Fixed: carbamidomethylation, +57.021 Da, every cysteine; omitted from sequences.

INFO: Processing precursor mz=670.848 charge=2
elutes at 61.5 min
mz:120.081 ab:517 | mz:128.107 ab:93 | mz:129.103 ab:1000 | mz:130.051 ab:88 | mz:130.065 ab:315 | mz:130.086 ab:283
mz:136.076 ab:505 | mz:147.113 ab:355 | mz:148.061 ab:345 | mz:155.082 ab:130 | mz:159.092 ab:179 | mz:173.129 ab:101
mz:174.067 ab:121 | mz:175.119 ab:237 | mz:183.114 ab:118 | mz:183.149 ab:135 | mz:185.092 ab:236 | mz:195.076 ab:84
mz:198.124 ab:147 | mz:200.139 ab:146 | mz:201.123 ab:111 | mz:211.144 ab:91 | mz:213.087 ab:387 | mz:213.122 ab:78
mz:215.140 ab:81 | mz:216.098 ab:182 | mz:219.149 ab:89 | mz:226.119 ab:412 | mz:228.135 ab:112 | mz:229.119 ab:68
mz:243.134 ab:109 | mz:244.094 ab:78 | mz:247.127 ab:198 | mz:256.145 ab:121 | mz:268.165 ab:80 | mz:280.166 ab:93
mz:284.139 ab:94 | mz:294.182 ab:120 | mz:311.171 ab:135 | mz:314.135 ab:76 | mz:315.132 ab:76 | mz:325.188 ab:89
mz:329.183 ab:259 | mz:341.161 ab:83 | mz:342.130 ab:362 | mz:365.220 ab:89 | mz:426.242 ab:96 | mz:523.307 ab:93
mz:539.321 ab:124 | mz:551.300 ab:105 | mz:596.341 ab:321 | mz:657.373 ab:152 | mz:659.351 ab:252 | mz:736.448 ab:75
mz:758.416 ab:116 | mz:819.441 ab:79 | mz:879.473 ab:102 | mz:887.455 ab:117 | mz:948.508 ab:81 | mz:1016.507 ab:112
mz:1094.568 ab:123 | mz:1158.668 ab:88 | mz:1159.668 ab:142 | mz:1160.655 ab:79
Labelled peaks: 148.06 is y1 | 596.34 is b6 | 329.18 is b3 | 247.13 is y2 | 159.09 is imm. W | 200.14 is b2 | 311.17 is b3-H2O | 539.32 is b5 | 1094.57 is b10 | 183.11 is b2-NH3 | 551.30 is int. PLGPW | 879.47 is b8 | 365.22 is int. PLGP | 130.05 is y1-H2O | 341.16 is int. GPW | 948.51 is b9-H2O | 268.17 is int. PLG | 229.12 is y2-H2O
Possible identities: {"KAEPLGPWSQVE": "99%"}
Modified residues: none
Formula: C61H93N15O19
Calculated monoisotopic mass: 1339.6772 Da
Intensity explained: 24%
Precursor neutral mass: 1339.681 Da
Specificity: one end was not made by the enzyme
Order taken from the database: K1-A2, P4-L5, P7-W8, S9-Q10

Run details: For digestion, trypsin was used. MS/MS on Q Exactive, fragmentation by HCD.